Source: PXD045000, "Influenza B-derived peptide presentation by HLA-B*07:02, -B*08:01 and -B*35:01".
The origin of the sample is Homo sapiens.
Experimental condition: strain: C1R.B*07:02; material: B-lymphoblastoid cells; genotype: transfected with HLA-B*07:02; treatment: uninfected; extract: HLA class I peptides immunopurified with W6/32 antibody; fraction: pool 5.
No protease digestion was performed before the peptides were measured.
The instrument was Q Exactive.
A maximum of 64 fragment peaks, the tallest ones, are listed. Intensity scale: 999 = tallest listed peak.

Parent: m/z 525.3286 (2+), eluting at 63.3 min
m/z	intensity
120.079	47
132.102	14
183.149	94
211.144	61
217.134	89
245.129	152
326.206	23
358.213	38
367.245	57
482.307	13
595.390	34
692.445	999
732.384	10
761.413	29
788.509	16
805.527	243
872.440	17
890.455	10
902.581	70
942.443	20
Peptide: FPLPRLPPI
Assignment confidence: tentative, 45%
Other possibilities: FPLRPLPPI, doubtful, 25%; something else, doubtful, 30%
Two adjacent residues could be the other way round.
Neutral mass: 1048.643 Da
Annotation, taking the likeliest candidate:
  120.079 F immonium
  132.102 y1
  211.144 y2-H2O
  217.134 a2
  245.129 b2
  326.206 y3
  358.213 b3
  367.245 int LPR
  595.390 y5
  692.445 y6
  788.509 y7-NH3
  805.527 y7
  902.581 y8